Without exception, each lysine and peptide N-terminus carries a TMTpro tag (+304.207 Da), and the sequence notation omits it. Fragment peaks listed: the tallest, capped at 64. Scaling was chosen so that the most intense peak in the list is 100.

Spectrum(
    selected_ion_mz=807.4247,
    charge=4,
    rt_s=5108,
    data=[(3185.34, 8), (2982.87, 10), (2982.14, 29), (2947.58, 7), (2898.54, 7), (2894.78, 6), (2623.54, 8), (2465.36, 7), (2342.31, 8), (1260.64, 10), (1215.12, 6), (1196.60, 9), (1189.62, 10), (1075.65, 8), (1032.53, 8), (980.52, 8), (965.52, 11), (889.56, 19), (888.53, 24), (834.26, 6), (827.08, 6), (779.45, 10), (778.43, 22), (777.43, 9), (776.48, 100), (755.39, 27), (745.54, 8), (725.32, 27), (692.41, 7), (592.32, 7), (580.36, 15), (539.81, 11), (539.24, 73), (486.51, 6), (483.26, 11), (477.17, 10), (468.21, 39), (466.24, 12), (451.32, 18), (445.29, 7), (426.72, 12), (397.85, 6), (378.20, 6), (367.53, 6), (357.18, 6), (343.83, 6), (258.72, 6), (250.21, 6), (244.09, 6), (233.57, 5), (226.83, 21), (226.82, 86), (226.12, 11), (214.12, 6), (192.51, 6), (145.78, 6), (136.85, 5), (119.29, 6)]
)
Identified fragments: 466.24 -> y3 +YQR, 692.41 -> y5 +LI, 888.53 -> y7 +PV, 1189.62 -> y10 +GDE, 1260.64 -> y11 +A, 592.32 -> b3 +AES, 755.39 -> b4 +Y, 965.52 -> b6 +PL
Best candidate: AESYPLLLSADTTTAQAGDEPVLIYQR (0.90)
PTMs: only the fixed ones | Elemental formula: C137[13C]7H229N33[15N]2O48 | Stretches of unproven order: A1-S3, P5-L6, L7-Q16, G18-E20, P21-V22, Y25-R27

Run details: Protease for the digest: trypsin. The instrument was Orbitrap Fusion Lumos.